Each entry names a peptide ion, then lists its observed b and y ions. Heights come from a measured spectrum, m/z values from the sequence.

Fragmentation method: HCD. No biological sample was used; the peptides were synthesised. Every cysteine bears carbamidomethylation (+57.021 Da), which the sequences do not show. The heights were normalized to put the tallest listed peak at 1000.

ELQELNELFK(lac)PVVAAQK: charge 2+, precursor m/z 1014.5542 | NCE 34
147.1128 / 97 y1, 243.1339 / 108 b2, 275.1714 / 110 y2, 346.2085 / 165 y3, 371.1925 / 255 b3
417.2456 / 412 y4, 500.2351 / 192 b4, 516.3140 / 286 y5, 613.3192 / 48 b5, 712.4352 / 1000 y7
727.3621 / 54 b6, 856.4047 / 78 b7, 912.5513 / 308 y8, 969.4888 / 34 b8, 1059.6198 / 268 y9
1172.7037 / 162 y10, 1301.7463 / 73 y11, 1415.7893 / 136 y12, 1528.8734 / 62 y13, 1657.9159 / 35 y14

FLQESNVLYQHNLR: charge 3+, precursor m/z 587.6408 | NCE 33
175.1190 / 340 y1, 261.1598 / 530 b2, 288.2030 / 96 y2, 402.2459 / 198 y3, 415.7170 / 117 y6++
472.2591 / 171 y7++, 539.3049 / 437 y4, 622.3307 / 157 y10++, 667.3634 / 529 y5, 686.8521 / 106 y11++
818.4043 / 97 b7, 830.4268 / 1000 y6, 943.5108 / 936 y7, 1042.5792 / 79 y8, 1156.6222 / 96 y9
1243.6542 / 251 y10, 1372.6968 / 62 y11

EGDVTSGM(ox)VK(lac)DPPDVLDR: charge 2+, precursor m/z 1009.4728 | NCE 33
175.1190 / 138 y1, 302.0983 / 65 b3, 403.2299 / 55 y3, 502.2984 / 79 y4, 617.3253 / 27 y5
714.3781 / 67 y6, 811.4308 / 1000 y7, 926.4578 / 46 y8, 1126.5739 / 57 y9, 1225.6423 / 40 y10

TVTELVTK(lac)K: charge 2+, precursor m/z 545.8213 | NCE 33
147.1128 / 356 y1, 201.1234 / 479 b2, 274.1761 / 22 y4++, 302.1711 / 197 b3, 330.7182 / 10 y5++
347.2289 / 289 y2, 431.2137 / 151 b4, 445.7633 / 12 y7++, 448.2766 / 534 y3, 544.2977 / 42 b5
547.3450 / 336 y4, 643.3661 / 12 b6, 660.4291 / 463 y5, 744.4138 / 19 b7, 789.4716 / 198 y6
890.5193 / 1000 y7, 989.5877 / 21 y8

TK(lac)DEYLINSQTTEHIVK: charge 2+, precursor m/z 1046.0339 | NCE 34
147.1128 / 173 y1, 302.1711 / 1000 b2, 417.1980 / 913 b3, 496.3242 / 405 y4, 546.2406 / 499 b4
625.3668 / 214 y5, 709.3039 / 220 b5, 726.4145 / 206 y6, 827.4622 / 250 y7, 1042.5527 / 243 y9
1156.5957 / 862 y10, 1269.6797 / 763 y11, 1382.7638 / 383 y12, 1545.8271 / 177 y13, 1674.8698 / 159 y14

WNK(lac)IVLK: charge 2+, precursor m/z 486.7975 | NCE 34
147.1128 / 902 y1, 260.1969 / 696 y2, 359.2653 / 524 y3, 472.3493 / 365 y4, 501.2456 / 339 b3
614.3297 / 90 b4, 672.4655 / 540 y5, 786.5084 / 1000 y6

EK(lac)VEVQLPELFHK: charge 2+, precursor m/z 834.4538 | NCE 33
147.1128 / 134 y1, 284.1717 / 288 y2, 330.1660 / 654 b2, 429.2344 / 311 b3, 431.2401 / 195 y3
544.3242 / 112 y4, 558.2770 / 134 b4, 657.3454 / 59 b5, 673.3668 / 20 y5, 770.4196 / 1000 y6
785.4039 / 24 b6, 883.5036 / 335 y7, 898.4880 / 35 b7, 995.5408 / 109 b8, 1011.5622 / 218 y8
1110.6306 / 328 y9, 1239.6732 / 441 y10, 1338.7416 / 386 y11

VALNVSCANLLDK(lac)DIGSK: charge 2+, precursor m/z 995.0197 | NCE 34
147.1128 / 397 y1, 171.1128 / 898 b2, 234.1448 / 196 y2, 284.1969 / 583 b3, 291.1663 / 1000 y3
398.2398 / 831 b4, 404.2504 / 897 y4, 497.3082 / 375 b5, 519.2773 / 744 y5, 719.3934 / 933 y6
834.4203 / 819 y7, 929.4509 / 167 b9, 947.5044 / 935 y8, 1060.5885 / 439 y9, 1174.6313 / 578 y10
1245.6685 / 470 y11

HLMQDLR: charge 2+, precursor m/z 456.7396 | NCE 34
175.1190 / 257 y1, 251.1503 / 453 b2, 288.2030 / 1000 y2, 382.1907 / 34 b3, 403.2299 / 27 y3
510.2493 / 14 b4, 531.2885 / 50 y4, 625.2762 / 106 b5, 662.3290 / 587 y5, 775.4131 / 541 y6

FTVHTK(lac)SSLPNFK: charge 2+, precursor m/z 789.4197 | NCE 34
147.1128 / 448 y1, 249.1234 / 118 b2, 294.1812 / 434 y2, 408.2242 / 125 y3, 485.2507 / 145 b4
505.2769 / 1000 y4, 615.8275 / 265 y10++, 618.3610 / 124 y5, 786.4145 / 147 b6, 792.4250 / 150 y7
960.4785 / 163 b8, 992.5411 / 182 y8, 1073.5626 / 264 b9, 1093.5887 / 355 y9, 1230.6477 / 264 y10
1284.6583 / 137 b11

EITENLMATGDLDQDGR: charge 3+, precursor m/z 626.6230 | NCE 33
175.1190 / 58 y1, 232.1404 / 646 y2, 238.1166 / 23 y4++, 243.1339 / 96 b2, 295.6301 / 21 y5++
344.1816 / 30 b3, 347.1674 / 186 y3, 352.1721 / 41 y6++, 473.2242 / 21 b4, 475.2259 / 632 y4
488.7202 / 50 y9++, 524.2387 / 38 y10++, 587.2672 / 181 b5, 590.2529 / 1000 y5, 700.3512 / 343 b6
703.3369 / 621 y6, 818.3639 / 406 y7, 818.3676 / 406 y15++, 831.3917 / 47 b7, 875.3854 / 881 y8
902.4288 / 23 b8, 976.4330 / 570 y9, 1047.4701 / 530 y10, 1178.5106 / 114 y11

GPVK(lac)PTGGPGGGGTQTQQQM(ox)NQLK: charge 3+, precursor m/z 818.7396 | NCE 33
147.1128 / 353 y1, 155.0815 / 352 b2, 254.1499 / 269 b3, 260.1969 / 325 y2, 355.1976 / 67 b7++
388.2554 / 80 y3, 454.2660 / 1000 b4, 460.7455 / 70 b10++, 502.2984 / 264 y4, 551.3188 / 37 b5
649.3338 / 286 y5, 652.3665 / 97 b6, 709.3879 / 82 b7, 711.3546 / 82 b16++, 766.4094 / 328 b8
777.3923 / 267 y6, 844.9047 / 37 y16++, 905.4509 / 326 y7, 920.4836 / 53 b10, 977.5051 / 89 b11
1033.5095 / 212 y8, 1034.5265 / 166 b12, 1091.5480 / 115 b13, 1134.5571 / 278 y9, 1192.5957 / 63 b14
1262.6157 / 81 y10, 1320.6543 / 51 b15

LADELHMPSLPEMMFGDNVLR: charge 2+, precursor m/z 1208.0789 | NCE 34
175.1190 / 132 y1, 185.1284 / 36 b2, 288.2030 / 28 y2, 300.1554 / 86 b3, 387.2714 / 20 y3
429.1980 / 204 b4, 501.3144 / 314 y4, 542.2820 / 96 b5, 679.3409 / 469 b6, 711.3494 / 19 y12++
803.3918 / 26 y14++, 810.3815 / 236 b7, 820.4312 / 36 y7, 937.4415 / 25 y16++, 951.4717 / 26 y8
994.4662 / 19 b9, 1082.5122 / 98 y9, 1107.5503 / 34 b10, 1211.5547 / 29 y10, 1308.6075 / 367 y11
1421.6915 / 50 y12, 1464.6862 / 22 b13, 1508.7236 / 49 y13, 1605.7764 / 1000 y14, 1736.8169 / 172 y15
1873.8757 / 41 y16